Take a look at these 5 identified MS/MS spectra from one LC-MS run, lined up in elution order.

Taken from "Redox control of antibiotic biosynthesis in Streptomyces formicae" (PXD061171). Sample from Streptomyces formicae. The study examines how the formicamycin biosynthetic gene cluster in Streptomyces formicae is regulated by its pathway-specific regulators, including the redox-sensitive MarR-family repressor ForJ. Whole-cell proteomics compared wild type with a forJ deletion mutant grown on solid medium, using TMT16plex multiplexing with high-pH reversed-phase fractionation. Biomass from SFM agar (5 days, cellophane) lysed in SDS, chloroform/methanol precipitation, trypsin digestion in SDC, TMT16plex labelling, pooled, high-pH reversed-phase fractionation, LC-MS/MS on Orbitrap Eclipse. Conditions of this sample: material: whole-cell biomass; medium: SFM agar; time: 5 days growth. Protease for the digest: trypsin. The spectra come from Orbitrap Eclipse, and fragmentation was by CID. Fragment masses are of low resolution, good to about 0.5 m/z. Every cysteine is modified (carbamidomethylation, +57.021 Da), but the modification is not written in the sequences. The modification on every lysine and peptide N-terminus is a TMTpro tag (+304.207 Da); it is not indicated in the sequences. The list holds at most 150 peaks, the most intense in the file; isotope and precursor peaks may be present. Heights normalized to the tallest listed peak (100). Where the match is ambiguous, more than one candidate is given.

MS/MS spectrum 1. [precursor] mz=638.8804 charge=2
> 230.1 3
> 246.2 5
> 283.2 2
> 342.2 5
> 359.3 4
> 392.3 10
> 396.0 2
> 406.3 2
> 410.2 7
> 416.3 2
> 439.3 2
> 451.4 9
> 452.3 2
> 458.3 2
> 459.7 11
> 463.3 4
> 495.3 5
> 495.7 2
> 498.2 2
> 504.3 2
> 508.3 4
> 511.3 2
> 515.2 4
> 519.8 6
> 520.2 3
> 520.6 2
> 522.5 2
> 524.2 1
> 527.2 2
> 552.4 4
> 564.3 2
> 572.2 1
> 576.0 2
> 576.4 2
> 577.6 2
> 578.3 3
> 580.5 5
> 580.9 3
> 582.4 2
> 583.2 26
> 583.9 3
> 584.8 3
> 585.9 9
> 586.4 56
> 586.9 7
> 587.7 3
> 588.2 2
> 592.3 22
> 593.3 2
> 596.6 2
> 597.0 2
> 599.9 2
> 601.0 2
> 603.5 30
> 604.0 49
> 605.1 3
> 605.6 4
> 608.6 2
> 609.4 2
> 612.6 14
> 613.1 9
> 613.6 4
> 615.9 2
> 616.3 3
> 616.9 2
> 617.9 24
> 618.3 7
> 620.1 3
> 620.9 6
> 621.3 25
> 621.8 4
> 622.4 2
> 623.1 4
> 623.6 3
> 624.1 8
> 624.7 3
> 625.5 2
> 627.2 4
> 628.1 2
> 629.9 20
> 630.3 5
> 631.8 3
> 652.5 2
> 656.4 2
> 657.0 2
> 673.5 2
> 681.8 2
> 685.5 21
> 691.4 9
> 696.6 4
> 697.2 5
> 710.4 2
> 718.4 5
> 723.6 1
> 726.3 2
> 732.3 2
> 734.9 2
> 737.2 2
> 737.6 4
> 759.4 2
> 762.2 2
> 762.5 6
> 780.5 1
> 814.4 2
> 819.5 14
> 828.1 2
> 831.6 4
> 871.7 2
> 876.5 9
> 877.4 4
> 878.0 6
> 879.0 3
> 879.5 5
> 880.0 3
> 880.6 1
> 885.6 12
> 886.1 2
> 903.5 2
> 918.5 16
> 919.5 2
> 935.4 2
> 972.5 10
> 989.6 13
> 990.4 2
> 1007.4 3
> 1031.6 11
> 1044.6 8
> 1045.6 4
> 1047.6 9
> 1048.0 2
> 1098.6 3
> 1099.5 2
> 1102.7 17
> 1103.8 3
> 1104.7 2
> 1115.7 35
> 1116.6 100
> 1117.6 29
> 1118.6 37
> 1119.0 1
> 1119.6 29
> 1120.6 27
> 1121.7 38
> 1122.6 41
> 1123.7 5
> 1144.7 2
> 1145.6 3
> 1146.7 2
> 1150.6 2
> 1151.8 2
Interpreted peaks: 359.3 -> y3, 392.3 -> b1, 458.3 -> y4, 463.3 -> b2, 564.3 -> a3, 586.4 -> y6, 592.3 -> b3, 593.3 -> b3 iso1, 629.9 -> precursor-H2O^2, 685.5 -> y7, 691.4 -> b4, 762.5 -> b5, 814.4 -> y8, 819.5 -> b6, 885.6 -> y9, 918.5 -> b7, 919.5 -> b7 iso1, 989.6 -> b8, 990.4 -> b8 iso1, 1102.7 -> b9, 1103.8 -> b9 iso1
Proposed peptide: SAEVAGVALR 99%
Mods: only the fixed ones; Formula: C49[13C]7H98N14[15N]2O17; Calculated mass: 1275.7471 Da; Error: -0.7 ppm; Backbone bonds with an ion: 9 of 9; From protein: Starvation sensing protein RspB (KY5_0710, A0A291Q2J5); Species: Streptomyces formicae

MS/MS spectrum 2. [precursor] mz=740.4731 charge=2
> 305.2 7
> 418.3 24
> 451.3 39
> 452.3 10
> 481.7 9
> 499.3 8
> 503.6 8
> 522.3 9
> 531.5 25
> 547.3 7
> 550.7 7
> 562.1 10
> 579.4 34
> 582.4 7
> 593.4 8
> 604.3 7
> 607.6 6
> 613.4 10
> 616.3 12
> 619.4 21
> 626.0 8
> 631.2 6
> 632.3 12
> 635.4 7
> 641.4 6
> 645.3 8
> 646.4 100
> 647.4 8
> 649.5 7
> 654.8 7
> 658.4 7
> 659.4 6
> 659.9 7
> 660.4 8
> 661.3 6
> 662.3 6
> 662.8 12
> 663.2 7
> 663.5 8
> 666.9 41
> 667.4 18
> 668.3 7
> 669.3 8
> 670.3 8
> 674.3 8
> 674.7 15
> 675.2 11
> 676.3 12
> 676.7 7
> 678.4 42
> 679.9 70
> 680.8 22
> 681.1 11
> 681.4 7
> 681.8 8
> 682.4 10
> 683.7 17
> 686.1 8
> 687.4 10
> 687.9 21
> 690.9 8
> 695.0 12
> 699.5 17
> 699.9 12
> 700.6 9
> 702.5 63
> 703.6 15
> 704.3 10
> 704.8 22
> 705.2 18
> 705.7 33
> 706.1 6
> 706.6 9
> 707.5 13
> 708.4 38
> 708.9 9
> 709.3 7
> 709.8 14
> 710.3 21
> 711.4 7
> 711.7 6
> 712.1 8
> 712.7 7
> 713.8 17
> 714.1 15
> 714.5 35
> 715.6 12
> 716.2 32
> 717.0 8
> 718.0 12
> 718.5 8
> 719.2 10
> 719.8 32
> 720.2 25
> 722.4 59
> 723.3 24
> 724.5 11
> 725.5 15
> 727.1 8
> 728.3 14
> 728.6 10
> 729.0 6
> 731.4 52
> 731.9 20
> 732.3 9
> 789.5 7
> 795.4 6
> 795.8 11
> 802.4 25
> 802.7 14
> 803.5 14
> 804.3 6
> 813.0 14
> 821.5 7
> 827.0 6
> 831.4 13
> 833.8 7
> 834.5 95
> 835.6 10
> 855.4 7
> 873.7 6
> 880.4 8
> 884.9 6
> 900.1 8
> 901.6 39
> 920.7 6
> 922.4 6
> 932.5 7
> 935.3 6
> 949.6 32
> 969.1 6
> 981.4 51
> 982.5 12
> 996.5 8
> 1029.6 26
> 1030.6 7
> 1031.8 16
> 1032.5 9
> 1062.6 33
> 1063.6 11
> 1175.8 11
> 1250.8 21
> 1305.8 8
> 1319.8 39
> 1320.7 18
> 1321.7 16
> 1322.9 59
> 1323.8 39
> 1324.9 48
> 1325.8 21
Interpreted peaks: 418.3 -> b1, 451.3 -> y1, 452.3 -> y1 iso1, 531.5 -> b2, 579.4 -> y2, 646.4 -> b3, 647.4 -> b3 iso1, 660.4 -> y3-H2O, 678.4 -> y3, 731.4 -> precursor-H2O^2, 834.5 -> y5, 835.6 -> y5 iso1, 901.6 -> b6, 932.5 -> y6-NH3, 949.6 -> y6, 1029.6 -> b7, 1030.6 -> b7 iso1, 1062.6 -> y7, 1063.6 -> y7 iso1
Proposed peptide: LLDGVVQK 99%
Mods: only the fixed ones; Formula: C55[13C]14H120N12[15N]4O18; Calculated mass: 1478.9318 Da; Error: -0.1 ppm; Backbone bonds with an ion: 6 of 7; From protein: DUF2975 domain-containing protein (KY5_8036, A0A291QNF1); Species: Streptomyces formicae

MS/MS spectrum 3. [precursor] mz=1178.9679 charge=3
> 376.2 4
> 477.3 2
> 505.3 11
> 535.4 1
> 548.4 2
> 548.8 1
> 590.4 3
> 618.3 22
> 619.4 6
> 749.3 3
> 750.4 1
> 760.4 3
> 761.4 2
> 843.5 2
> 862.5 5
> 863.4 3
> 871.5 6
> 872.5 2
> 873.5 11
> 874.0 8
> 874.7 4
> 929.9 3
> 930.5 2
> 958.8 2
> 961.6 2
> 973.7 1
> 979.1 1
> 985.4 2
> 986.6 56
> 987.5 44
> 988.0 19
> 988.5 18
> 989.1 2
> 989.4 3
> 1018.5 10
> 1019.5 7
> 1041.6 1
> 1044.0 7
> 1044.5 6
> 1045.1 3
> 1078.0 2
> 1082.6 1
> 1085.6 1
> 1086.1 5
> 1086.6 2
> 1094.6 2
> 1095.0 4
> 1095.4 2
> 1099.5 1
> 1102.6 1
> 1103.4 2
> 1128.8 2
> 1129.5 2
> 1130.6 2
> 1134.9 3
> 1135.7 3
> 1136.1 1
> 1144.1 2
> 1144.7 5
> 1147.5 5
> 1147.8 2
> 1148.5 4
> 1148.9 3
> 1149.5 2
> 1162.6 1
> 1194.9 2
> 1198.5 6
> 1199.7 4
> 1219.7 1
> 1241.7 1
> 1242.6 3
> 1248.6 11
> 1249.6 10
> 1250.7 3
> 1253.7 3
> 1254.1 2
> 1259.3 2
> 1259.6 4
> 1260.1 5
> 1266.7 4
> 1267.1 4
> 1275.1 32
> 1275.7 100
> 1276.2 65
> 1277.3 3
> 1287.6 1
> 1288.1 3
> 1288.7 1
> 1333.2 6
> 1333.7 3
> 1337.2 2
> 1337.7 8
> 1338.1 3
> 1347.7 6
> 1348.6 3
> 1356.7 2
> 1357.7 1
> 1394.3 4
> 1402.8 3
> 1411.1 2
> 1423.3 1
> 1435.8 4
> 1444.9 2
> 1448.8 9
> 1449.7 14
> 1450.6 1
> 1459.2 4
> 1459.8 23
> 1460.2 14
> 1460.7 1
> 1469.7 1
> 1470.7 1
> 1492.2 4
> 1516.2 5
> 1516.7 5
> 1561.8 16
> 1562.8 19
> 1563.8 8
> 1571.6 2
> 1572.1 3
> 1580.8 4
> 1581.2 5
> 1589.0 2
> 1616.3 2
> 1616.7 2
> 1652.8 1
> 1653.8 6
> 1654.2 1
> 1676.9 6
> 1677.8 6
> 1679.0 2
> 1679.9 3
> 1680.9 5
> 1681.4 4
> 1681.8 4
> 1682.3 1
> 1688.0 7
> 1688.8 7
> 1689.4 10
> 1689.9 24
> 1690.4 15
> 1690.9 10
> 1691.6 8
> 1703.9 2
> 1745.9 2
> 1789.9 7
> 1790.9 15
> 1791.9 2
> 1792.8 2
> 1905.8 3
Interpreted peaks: 376.2 -> b1, 505.3 -> b2, 590.4 -> a3, 618.3 -> b3, 619.4 -> b3 iso1, 749.3 -> y6, 750.4 -> y6 iso1, 862.5 -> y7, 863.4 -> y7 iso1, 871.5 -> b6, 872.5 -> b6 iso1, 873.5 -> b11^2, 961.6 -> y8, 986.6 -> b7, 988.0 -> b13^2, 1018.5 -> y9, 1019.5 -> y9 iso1, 1144.1 -> b16^2, 1147.5 -> y10, 1198.5 -> b9, 1199.7 -> b9 iso1, 1248.6 -> y11, 1249.6 -> y11 iso1, 1259.3 -> b18^2, 1275.7 -> y20^2, 1337.7 -> b20^2, 1347.7 -> y12, 1348.6 -> y12 iso1, 1448.8 -> y13, 1459.2 -> y24^2, 1561.8 -> y14, 1676.9 -> y15, 1677.8 -> y15 iso1, 1680.9 -> b26^2, 1789.9 -> y16
Proposed peptide: AELPGVDPDKDIDITVTEGVLTLCAER 99%
Mods: only the fixed ones; Formula: C141[13C]14H258N34[15N]4O52S; Calculated mass: 3533.8784 Da; Error: +1.0 ppm; Backbone bonds with an ion: 18 of 26; From protein: Heat shock protein Hsp20 (KY5_7211, A0A291QKJ5); Species: Streptomyces formicae

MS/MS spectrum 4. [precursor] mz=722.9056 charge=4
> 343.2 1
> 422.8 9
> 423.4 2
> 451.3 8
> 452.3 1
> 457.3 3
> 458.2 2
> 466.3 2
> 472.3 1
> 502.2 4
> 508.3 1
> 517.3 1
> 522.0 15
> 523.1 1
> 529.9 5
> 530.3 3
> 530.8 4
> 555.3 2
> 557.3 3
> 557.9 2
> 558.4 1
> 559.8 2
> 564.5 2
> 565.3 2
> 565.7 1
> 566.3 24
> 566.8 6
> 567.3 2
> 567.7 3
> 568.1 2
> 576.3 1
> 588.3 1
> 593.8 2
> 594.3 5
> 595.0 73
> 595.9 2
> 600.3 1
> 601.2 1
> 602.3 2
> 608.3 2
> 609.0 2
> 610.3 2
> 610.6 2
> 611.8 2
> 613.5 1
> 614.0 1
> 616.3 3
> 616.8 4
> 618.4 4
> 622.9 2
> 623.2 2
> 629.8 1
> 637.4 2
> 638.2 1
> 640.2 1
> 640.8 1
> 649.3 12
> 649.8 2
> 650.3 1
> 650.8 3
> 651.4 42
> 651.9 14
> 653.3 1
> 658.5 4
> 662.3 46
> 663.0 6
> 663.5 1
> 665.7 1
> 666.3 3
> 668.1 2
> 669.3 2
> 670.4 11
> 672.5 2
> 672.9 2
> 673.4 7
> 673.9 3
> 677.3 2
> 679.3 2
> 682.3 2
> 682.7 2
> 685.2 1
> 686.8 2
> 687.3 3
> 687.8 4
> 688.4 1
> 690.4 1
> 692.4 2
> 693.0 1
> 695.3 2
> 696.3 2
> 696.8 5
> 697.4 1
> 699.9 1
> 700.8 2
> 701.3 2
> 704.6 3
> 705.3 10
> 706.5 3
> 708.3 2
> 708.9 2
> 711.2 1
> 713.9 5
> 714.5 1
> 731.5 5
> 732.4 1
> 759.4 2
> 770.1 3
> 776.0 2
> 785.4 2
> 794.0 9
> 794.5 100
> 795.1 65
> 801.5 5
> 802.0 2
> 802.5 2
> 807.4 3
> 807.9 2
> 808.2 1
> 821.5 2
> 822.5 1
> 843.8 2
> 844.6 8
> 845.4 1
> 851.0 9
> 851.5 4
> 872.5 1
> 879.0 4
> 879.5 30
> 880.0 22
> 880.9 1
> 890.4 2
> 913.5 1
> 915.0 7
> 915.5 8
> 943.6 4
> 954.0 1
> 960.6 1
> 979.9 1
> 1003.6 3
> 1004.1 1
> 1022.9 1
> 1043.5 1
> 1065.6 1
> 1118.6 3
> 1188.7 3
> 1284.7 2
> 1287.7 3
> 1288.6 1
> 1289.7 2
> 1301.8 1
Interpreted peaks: 422.8 -> b5^2, 451.3 -> y1, 452.3 -> y1 iso1, 566.3 -> y2, 595.0 -> b9^2, 618.4 -> b3, 651.4 -> b10^2, 731.5 -> b4, 732.4 -> b4 iso1, 794.5 -> y12^2, 844.6 -> b5, 845.4 -> b5 iso1, 851.0 -> y13^2, 879.5 -> y14^2, 915.0 -> y15^2, 1188.7 -> b9
Proposed peptide: IAELLSEAGLPDGVFNVVHGDK 99%
Mods: only the fixed ones; Formula: C118[13C]14H212N28[15N]4O39; Calculated mass: 2887.5941 Da; Error: -0.3 ppm; Backbone bonds with an ion: 9 of 21; From protein: methylmalonate-semialdehyde dehydrogenase (CoA acylating) (KY5_2882c, A0A291Q7Y1); Species: Streptomyces formicae

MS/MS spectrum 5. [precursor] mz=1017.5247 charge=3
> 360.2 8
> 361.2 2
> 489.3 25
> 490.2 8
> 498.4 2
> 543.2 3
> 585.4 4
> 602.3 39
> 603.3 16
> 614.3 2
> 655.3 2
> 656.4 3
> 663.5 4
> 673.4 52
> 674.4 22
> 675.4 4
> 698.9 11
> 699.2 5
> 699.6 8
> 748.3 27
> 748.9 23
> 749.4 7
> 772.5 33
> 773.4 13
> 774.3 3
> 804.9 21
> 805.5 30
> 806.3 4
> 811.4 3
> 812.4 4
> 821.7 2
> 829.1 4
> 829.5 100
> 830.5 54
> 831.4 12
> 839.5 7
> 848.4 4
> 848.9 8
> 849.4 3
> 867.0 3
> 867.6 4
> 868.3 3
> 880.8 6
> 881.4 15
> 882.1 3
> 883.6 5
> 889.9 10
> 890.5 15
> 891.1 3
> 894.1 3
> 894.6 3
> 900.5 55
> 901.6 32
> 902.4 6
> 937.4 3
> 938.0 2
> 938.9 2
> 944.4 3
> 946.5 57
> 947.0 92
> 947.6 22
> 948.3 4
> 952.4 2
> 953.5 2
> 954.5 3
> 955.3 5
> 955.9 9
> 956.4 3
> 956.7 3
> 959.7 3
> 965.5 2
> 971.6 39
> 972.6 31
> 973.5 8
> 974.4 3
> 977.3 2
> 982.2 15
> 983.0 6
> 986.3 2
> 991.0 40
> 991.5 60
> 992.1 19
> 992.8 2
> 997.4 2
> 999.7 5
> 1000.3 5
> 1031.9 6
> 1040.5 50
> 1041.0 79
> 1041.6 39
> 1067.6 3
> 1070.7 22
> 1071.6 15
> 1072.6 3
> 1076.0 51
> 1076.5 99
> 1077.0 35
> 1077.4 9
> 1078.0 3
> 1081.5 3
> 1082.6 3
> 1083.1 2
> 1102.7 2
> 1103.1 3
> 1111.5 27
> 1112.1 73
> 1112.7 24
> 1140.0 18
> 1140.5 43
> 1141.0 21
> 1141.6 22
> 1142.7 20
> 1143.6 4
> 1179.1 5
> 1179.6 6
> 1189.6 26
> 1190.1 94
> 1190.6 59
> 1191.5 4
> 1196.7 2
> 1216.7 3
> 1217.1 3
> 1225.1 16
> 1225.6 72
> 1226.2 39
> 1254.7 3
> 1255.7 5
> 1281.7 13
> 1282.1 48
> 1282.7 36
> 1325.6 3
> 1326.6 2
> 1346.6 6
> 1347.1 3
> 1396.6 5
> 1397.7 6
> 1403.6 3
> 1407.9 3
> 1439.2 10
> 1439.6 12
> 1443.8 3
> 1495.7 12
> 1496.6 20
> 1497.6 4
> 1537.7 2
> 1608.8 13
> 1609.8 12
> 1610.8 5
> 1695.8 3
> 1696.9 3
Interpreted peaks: 360.2 -> y3, 361.2 -> y3 iso1, 489.3 -> y4, 585.4 -> y5-NH3, 602.3 -> y5, 603.3 -> y5 iso1, 655.3 -> y6-H2O, 656.4 -> y6-NH3, 673.4 -> y6, 674.4 -> y6 iso1, 698.9 -> b11^2, 748.3 -> b5-H2O or b12^2, 772.5 -> y7, 773.4 -> y7 iso1, 804.9 -> b13^2, 812.4 -> y8-NH3, 829.5 -> y8, 830.5 -> y8 iso1, 848.4 -> b14^2, 881.4 -> b6, 889.9 -> b15-H2O^2, 900.5 -> y9, 901.6 -> y9 iso1, 946.5 -> b16-H2O^2, 952.4 -> b7, 954.5 -> y10-NH3, 955.9 -> b16^2, 971.6 -> y10, 972.6 -> y10 iso1, 982.2 -> b17-H2O^2, 991.0 -> b17^2, 1041.0 -> b18^2, 1070.7 -> y11, 1071.6 -> y11 iso1, 1076.0 -> b19^2, 1081.5 -> b8, 1111.5 -> b20^2, 1140.5 -> b21^2, 1141.6 -> y12, 1142.7 -> y12 iso1, 1189.6 -> b22^2, 1196.7 -> b9, 1225.6 -> b23^2, 1254.7 -> y13, 1282.1 -> b24^2, 1325.6 -> b10, 1326.6 -> b10 iso1, 1396.6 -> b11, 1439.2 -> b27^2, 1495.7 -> b12, 1608.8 -> b13, 1609.8 -> b13 iso1, 1695.8 -> b14, 1696.9 -> b14 iso1
Proposed peptide: GGAEFDAEDEAVLSTLAVAAGVAIENAR 99%
Mods: only the fixed ones; Formula: C125[13C]7H213N33[15N]2O47; Calculated mass: 3049.5529 Da; Error: -0.2 ppm; Backbone bonds with an ion: 21 of 27